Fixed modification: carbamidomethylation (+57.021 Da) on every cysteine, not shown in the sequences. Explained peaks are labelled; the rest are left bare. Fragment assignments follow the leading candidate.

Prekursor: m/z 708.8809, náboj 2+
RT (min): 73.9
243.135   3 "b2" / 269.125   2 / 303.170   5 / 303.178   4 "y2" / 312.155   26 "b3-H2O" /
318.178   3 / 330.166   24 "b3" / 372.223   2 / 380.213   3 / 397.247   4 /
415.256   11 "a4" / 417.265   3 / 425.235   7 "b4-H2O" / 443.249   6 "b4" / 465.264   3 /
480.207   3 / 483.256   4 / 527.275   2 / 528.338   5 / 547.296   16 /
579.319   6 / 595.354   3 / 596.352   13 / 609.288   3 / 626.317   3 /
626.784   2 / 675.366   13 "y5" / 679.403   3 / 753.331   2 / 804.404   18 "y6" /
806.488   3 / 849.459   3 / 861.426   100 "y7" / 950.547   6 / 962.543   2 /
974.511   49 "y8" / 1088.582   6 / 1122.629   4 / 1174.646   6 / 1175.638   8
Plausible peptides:
* LESILGEQMLQR: 0.99
Mods: none; Elemental formula: C60H105N17O20S; Calculated monoisotopic mass: 1415.7442 Da; Error: +2.1 ppm; Matched intensity: 66%; Cleavages seen: 7 of 11; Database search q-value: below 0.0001; Protein match: Uncharacterized membrane protein C16E9.09c (SPBC16E9.09c, O14324); Protein positions: 155-166; Taxon: Schizosaccharomyces pombe; Observed mass: 1415.747 Da; Residues the ladder does not order: L1-E2, Q8-L10, Q11-R12

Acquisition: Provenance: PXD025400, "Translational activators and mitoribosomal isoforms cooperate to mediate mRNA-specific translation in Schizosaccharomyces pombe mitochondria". The sample originates from Schizosaccharomyces pombe 927. The study identifies translational activators (Cbp7, Cbp8) and partners controlling Cytb and Cox1 synthesis in fission yeast mitochondria. cMyc-tagged Cbp7, Mrh5 and Ppr4 were immunoprecipitated from mitochondrial extracts, with an untagged wild type as control, and co-purifying proteins were identified by LC-MS/MS. Conditions of this sample: material: mitochondria; extract: anti-cMyc immunoprecipitate. The protease here was trypsin. The instrument in this experiment was timsTOF Pro.